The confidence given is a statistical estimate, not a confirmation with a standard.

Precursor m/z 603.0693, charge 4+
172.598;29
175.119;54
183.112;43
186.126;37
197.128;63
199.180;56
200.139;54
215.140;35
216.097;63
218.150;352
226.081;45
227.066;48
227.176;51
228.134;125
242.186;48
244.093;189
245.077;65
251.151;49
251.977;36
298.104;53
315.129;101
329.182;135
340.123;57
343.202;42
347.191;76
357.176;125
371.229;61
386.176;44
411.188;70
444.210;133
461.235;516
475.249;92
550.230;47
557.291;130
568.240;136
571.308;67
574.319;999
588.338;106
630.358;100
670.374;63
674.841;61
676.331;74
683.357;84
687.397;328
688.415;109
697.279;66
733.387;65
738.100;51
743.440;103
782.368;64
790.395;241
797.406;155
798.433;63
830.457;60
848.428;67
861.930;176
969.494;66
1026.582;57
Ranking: no peptide assigned
Observed mass: 2408.248 Da

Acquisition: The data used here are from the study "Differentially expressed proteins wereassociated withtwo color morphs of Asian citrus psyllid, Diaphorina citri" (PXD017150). organism=Diaphorina citri. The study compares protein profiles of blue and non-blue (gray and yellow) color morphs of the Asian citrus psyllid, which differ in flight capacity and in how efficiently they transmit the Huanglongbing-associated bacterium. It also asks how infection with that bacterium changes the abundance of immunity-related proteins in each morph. The peptides come from proteins digested with trypsin. The mass spectrometer was Q Exactive.